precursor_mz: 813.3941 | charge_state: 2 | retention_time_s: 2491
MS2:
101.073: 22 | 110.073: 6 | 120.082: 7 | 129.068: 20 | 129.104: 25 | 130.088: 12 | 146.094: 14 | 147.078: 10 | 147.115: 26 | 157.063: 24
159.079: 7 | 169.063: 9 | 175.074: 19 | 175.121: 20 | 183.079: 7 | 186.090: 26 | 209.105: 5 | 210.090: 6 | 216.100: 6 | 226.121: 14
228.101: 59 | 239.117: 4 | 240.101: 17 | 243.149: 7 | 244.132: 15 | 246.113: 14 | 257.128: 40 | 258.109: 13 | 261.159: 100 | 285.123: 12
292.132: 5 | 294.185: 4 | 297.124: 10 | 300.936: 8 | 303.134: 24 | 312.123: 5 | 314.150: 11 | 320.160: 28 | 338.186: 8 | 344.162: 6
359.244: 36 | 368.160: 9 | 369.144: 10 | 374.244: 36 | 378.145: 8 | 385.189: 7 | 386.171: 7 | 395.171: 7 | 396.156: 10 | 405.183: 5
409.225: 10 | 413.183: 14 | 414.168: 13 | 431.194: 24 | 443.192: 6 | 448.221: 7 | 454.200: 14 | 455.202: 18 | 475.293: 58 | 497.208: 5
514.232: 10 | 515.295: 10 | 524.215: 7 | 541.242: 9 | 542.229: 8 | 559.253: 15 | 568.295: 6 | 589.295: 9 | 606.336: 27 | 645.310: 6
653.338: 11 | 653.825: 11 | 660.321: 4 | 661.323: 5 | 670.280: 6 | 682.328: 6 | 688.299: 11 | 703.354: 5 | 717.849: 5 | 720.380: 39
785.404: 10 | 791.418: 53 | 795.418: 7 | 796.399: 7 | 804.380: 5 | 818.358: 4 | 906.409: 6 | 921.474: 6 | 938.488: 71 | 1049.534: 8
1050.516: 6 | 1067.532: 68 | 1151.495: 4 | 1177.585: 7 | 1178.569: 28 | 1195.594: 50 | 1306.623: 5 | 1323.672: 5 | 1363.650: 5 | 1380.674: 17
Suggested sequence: SSAGQQEFANMTINK
Reliability: 99%
Modifications: none
Elemental formula: C67H108N20O25S
Monoisotopic mass: 1624.7515 Da
Intensity explained: 72%
Bond coverage: 13 of 14
Order taken from the database: none
Ion assignments: 147.115 y1+; 261.159 y2+; 374.244 y3+; 475.293 y4+; 606.336 y5+; 720.380 y6+; 791.418 y7+; 938.488 y8+; 1067.532 y9+; 1195.594 y10+; 1380.674 y12+; 175.074 b2+; 246.113 b3+; 303.134 b4+; 431.194 b5+; 559.253 b6+; 688.299 b7+; 906.409 b9+; 1151.495 b11+; 129.104 y1-H2O+; 130.088 y1-NH3+; 243.149 y2-H2O+; 244.132 y2-NH3+; 703.354 y6-NH3+; 1050.516 y9-NH3+; 1177.585 y10-H2O+; 1178.569 y10-NH3+; 589.295 y10-H2O++; 1306.623 y11-NH3+; 1363.650 y12-NH3+; 682.328 y12-NH3++; 717.849 y13-NH3++; 157.063 b2-H2O+; 228.101 b3-H2O+; 285.123 b4-H2O+; 413.183 b5-H2O+; 414.168 b5-NH3+; 541.242 b6-H2O+; 542.229 b6-NH3+; 147.078 a2+; 129.068 internal-AG; 159.079 internal-SA; 186.090 internal-GQ; 216.100 internal-SAG; 257.128 internal-QQ; 314.150 internal-GQQ; 344.162 internal-SAGQ; 368.160 internal-QQE-H2O; 385.189 internal-AGQQ; 386.171 internal-QQE; 405.183 internal-QEF; 443.192 internal-GQQE; 101.073 immonium Q; 120.082 immonium F

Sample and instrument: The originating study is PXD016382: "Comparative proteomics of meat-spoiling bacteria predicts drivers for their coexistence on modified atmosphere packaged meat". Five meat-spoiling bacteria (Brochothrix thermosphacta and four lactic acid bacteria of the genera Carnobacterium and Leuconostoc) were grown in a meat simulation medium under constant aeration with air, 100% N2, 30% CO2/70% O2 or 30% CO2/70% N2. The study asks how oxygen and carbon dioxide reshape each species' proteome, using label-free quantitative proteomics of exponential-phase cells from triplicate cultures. The sample: material: bacterial cells; medium: meat simulation medium; time: exponential growth phase. Peptides were produced with trypsin as the protease. Acquisition details: instrument Q Exactive HF-X, fragmentation HCD.